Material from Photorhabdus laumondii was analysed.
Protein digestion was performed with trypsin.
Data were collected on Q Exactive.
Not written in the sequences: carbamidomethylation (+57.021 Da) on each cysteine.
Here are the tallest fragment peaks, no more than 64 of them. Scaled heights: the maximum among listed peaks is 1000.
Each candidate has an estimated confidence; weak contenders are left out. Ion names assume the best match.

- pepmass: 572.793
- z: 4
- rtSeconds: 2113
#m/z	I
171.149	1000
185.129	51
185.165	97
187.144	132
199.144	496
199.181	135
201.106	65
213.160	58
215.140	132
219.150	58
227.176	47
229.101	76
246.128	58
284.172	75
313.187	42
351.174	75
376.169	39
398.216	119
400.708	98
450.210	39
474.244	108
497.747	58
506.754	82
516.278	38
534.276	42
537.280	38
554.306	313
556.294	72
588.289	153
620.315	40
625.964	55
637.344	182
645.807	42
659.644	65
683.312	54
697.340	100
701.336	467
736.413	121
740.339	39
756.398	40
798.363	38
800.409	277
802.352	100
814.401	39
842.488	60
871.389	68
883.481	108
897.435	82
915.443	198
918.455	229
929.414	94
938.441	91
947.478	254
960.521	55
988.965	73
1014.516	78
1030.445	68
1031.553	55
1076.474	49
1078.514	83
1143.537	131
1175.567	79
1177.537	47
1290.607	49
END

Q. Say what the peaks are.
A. [(171.149, "a2"), (185.165, "internal-VL-CO"), (187.144, "internal-LT-CO"), (199.144, "b2"), (201.106, "internal-PM-CO"), (213.160, "internal-VL"), (215.140, "internal-LT"), (229.101, "internal-PM"), (284.172, "y2"), (313.187, "internal-PSK"), (351.174, "y6++"), (376.169, "internal-PMF"), (398.216, "y3"), (400.708, "y7++"), (474.244, "y8++"), (537.280, "y5-NH3"), (554.306, "y5"), (556.294, "y10-CH4SO++"), (588.289, "y10++"), (625.964, "y17+++"), (637.344, "y6-CH4SO"), (659.644, "y18+++"), (697.340, "y19+++"), (701.336, "y6"), (736.413, "y7-CH4SO"), (800.409, "y7"), (883.481, "y8-CH4SO"), (938.441, "y17++"), (947.478, "y8"), (988.965, "y18++"), (1014.516, "y9-CH4SO"), (1078.514, "y9"), (1175.567, "y10")]

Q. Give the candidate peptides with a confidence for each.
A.
1. VVLTGPSKDDTPMFVM[+15.9949]GVNHK, firm